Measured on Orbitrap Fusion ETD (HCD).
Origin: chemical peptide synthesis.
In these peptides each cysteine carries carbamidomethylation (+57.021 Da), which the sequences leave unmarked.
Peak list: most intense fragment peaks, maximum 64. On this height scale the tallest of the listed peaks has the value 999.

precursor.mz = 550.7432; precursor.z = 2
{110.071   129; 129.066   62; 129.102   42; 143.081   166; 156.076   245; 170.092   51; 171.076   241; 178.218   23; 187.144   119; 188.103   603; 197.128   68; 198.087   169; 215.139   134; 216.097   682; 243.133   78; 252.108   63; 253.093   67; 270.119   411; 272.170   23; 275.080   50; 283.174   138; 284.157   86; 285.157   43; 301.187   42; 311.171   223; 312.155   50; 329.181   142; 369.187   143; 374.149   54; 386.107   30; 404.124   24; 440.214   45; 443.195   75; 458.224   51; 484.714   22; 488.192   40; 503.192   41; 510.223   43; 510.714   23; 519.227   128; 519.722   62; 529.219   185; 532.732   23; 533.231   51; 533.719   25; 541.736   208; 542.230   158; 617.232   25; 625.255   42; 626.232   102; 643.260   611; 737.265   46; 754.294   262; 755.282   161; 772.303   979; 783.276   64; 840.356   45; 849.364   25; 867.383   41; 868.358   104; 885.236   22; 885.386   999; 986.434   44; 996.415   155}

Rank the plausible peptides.
* NTLENCVNH (99%)

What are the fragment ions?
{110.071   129 imm H; 129.066   62 ?; 129.102   42 ?; 143.081   166 ?; 156.076   245 y1; 170.092   51 ?; 171.076   241 ?; 178.218   23 ?; 187.144   119 internal TL-CO; 188.103   603 a2; 197.128   68 internal TL-H2O; 198.087   169 b2-H2O; 215.139   134 internal TL; 216.097   682 b2; 243.133   78 internal LE; 252.108   63 y2-H2O; 253.093   67 y2-NH3; 270.119   411 y2; 272.170   23 ?; 275.080   50 internal NC; 283.174   138 ?; 284.157   86 ?; 285.157   43 ?; 301.187   42 a3; 311.171   223 b3-H2O; 312.155   50 b3-NH3; 329.181   142 b3; 369.187   143 y3; 374.149   54 internal NCV; 386.107   30 internal ENC-H2O; 404.124   24 internal ENC; 440.214   45 b4-H2O; 443.195   75 y7²⁺; 458.224   51 b4; 484.714   22 y8-H2O²⁺; 488.192   40 internal NCVN; 503.192   41 internal ENCV; 510.223   43 ?; 510.714   23 ?; 519.227   128 ?; 519.722   62 ?; 529.219   185 y4; 532.732   23 ?; 533.231   51 ?; 533.719   25 ?; 541.736   208 prec-H2O²⁺; 542.230   158 prec-NH3²⁺; 617.232   25 ?; 625.255   42 ?; 626.232   102 y5-NH3; 643.260   611 y5; 737.265   46 ?; 754.294   262 y6-H2O; 755.282   161 y6-NH3; 772.303   979 y6; 783.276   64 ?; 840.356   45 ?; 849.364   25 ?; 867.383   41 y7-H2O; 868.358   104 y7-NH3; 885.236   22 ?; 885.386   999 y7; 986.434   44 y8; 996.415   155 ?}

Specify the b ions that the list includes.
b2, b3 and b4.

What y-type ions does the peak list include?
y1, y2, y3, y4, y5, y6, y7 and y8.